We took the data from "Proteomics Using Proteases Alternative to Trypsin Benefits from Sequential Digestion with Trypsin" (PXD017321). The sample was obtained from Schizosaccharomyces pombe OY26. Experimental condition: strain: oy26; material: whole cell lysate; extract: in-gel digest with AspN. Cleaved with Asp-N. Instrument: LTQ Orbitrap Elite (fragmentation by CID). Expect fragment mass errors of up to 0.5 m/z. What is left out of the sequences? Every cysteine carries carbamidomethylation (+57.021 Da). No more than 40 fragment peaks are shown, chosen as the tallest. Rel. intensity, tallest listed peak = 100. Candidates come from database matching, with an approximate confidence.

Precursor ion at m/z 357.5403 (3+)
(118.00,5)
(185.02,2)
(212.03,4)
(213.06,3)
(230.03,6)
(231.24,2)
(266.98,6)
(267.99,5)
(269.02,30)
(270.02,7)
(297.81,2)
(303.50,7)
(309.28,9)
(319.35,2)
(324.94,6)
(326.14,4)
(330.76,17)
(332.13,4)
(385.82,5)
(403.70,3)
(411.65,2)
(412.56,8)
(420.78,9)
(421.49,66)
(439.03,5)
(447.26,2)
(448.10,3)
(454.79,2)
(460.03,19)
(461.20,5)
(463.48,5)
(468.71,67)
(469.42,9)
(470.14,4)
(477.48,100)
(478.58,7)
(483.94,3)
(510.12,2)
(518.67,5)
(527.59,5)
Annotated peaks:
ion	m/z
b8(2+)	477.48
y7(2+)	421.49
b7(2+)	420.78
b2	230.03
y1	118.00
y6(2+)	385.82
b2-18	212.03
Peptide call: DNARLRNLV
Confidence: 0.99
Competing matches: n/a
Mods: none; Chemical formula: C44H79N17O14; Theoretical neutral mass: 1069.5992 Da; Precursor error: -0.2 ppm; Matched intensity: 43%; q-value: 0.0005; Protein match: Zuotin (zuo1, Q9Y7I8); Organism: Schizosaccharomyces pombe; Observed mass: 1069.599 Da; Order not shown by the fragments: D1-N2, R4-N7